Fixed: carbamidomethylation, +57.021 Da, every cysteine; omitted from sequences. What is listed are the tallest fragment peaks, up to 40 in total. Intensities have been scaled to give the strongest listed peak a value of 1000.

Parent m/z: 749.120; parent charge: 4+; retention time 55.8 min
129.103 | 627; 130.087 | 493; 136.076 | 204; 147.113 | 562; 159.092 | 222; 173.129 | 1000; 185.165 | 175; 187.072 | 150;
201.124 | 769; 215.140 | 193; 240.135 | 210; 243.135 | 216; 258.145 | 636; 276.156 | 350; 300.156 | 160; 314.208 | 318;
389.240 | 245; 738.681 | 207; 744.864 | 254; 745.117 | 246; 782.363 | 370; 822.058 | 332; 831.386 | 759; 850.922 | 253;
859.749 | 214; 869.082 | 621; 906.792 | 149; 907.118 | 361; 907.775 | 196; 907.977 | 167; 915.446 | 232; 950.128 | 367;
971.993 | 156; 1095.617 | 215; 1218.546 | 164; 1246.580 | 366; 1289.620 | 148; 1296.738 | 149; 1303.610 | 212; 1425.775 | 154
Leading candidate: SIIVSAGPWVAFEQSNFRGEMFILEK and a calcium ion in place of two protons (+37.947 Da), position not fixed by the fragments
Est. probability: 0.40
Alternative assignments: another sequence or form (0.60)
Assigned peaks: 129.103 (y1-H2O) | 130.087 (y1-NH3) | 147.113 (y1) | 159.092 (imm(W)) | 173.129 (a2) | 187.072 (GE internal) | 201.124 (b2) | 215.140 (LE-CO internal) | 243.135 (LE internal) | 258.145 (y2-H2O) | 276.156 (y2) | 314.208 (b3) | 389.240 (y3) | 744.864 (prec-NH3^4) | 745.117 (prec-NH3^4 M+1) | 1246.580 (b22^2)

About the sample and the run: Organism: Homo sapiens. The study quantifies dehydroalanine and dehydrobutyrine modifications on human lens proteins as a function of donor age and age-related nuclear cataract. Lenses from donors of different age groups, with or without cataract, were dissected into regions and fractionated by solubility before label-free proteomics. Conditions of this sample: material: lens fiber cells; extract: urea-insoluble fraction; lens region: outer nucleus. For digestion, trypsin was used. Instrument: Q Exactive; fragmentation: HCD.